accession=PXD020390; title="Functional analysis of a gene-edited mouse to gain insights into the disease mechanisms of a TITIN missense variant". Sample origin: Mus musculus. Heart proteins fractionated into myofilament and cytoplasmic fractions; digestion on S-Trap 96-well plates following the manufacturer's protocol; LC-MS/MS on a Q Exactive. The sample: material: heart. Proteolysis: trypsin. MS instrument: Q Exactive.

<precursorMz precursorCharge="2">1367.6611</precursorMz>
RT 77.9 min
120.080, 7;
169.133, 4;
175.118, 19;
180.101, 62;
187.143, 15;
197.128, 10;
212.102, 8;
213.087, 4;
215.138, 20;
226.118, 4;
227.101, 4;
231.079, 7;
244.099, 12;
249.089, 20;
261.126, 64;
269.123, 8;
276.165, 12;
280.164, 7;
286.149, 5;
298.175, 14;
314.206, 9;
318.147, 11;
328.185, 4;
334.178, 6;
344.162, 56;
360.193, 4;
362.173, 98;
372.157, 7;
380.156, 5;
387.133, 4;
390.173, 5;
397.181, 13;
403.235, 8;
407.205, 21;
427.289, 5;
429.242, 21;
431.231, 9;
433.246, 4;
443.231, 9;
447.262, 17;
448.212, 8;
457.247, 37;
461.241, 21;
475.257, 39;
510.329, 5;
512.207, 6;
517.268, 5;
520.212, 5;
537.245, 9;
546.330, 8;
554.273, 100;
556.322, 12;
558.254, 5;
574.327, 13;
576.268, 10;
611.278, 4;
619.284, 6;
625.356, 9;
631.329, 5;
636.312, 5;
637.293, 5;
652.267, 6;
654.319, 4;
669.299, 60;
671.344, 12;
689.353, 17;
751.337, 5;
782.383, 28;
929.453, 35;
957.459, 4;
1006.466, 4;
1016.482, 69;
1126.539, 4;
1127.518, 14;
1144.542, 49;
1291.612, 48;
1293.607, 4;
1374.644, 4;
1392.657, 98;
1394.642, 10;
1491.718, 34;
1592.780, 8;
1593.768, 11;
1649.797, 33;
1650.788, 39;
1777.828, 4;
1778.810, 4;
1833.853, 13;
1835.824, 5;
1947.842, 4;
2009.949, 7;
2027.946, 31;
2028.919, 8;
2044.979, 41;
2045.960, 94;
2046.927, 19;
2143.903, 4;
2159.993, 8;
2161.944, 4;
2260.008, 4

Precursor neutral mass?
The neutral mass is 2733.308 Da, from (m/z − 1.00728) × 2.

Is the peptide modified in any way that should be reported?
Yes, the peptide has oxidation on M2.

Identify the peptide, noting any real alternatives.
1. IM[Oxidation]TLVDPNGQGTVTFQSFIDFMTR | confident

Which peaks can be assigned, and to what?
554.273 y4 | 362.173 b3 | 1392.657 y11 | 2045.960 y18 | 1016.482 y8 | 261.126 b2 | 669.299 y5 | 344.162 b3-H2O | 1144.542 y9 | 1291.612 y10 | 475.257 b4 | 1650.788 y14 M+1 | 457.247 b4-H2O | 929.453 y7 | 1491.718 y12 | 1649.797 y14 | 2027.946 y18-H2O | 782.383 y6 | 407.205 y3 | 461.241 internal M[Oxidation]TLV | 215.138 internal TL | 249.089 internal M[Oxidation]T | 175.118 y1 | 447.262 a4 | 689.353 b6 | 187.143 internal TL-CO | 1127.518 y9-NH3 | 298.175 b3-CH4SO | 574.327 b5 | 397.181 internal PNGQ | 276.165 y2 | 671.344 b6-H2O | 197.128 b2-CH4SO | 625.356 b6-CH4SO | 537.245 y4-NH3 | 314.206 internal TLV | 546.330 a5 | 212.102 internal PN | 1592.780 y13 | 269.123 internal PNG | 231.079 internal M[Oxidation]T-H2O | 120.080 imm. F | 334.178 a3 | 652.267 y5-NH3 | 510.329 b5-CH4SO | 213.087 internal DP | 328.185 internal LVD | 957.459 b9 | 1374.644 y11-H2O | 1126.539 y9-H2O

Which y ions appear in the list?
y1, y2, y3, y4, y5, y6, y7, y8, y9, y10, y11, y12, y13, y14 and y18.

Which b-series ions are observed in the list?
b2, b3, b4, b5, b6 and b9.

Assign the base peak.
The ion observed at m/z 554.273 is y4. It represents the last 4 residues (FMTR), charge 1+.

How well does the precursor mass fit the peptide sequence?
The theoretical m/z is 1367.6644, which gives an error of -2.4 ppm.